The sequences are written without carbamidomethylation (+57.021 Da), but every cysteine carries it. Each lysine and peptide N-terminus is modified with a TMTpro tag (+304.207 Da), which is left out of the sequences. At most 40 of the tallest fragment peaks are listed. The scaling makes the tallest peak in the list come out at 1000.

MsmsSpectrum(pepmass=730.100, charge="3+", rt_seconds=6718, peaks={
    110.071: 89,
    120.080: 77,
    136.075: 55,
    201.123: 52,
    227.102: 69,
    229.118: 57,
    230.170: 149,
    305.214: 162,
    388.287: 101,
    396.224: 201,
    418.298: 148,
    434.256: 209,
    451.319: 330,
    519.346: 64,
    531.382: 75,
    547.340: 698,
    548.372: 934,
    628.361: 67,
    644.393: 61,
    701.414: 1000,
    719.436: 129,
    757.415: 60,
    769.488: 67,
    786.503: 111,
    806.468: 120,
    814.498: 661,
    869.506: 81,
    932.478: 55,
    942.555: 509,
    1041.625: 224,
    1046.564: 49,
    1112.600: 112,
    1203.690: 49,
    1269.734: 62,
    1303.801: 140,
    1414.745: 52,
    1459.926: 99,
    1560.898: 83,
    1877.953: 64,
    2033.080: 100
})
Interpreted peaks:
- y1 +K, 451.319
- y2 +P, 548.372
- y4 +GN, 719.436
- y5 +S, 806.468
- b1 +E, 434.256
- b2 +L, 547.340
- b3 +P, 644.393
- b4 +G, 701.414
- b5 +L, 814.498
- b6 +Q, 942.555
- b7 +V, 1041.625
- b9 +LD, 1269.734
- y14-NH3++, 869.506
- a2, 519.346
- a5, 786.503
- LS internal, 201.123
- LD internal, 229.118
- PGLQ internal, 396.224
- intact tag, 305.214
Possible sequences:
  ELPGLQVLDLSGNPK, 99%
Modified residues: only the fixed ones; Cleavages seen: 12 of 14; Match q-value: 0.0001; Protein: Tsukushi (Tsku, Q8CBR6); Position in protein: 253-267; Protein's organism: Mus musculus

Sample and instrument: Organism(s): Mus musculus. Sample details: material: chondrocytes; extract: total protein (unenriched); fraction: 11. The digest was prepared with trypsin. The instrument used was Orbitrap Fusion Lumos.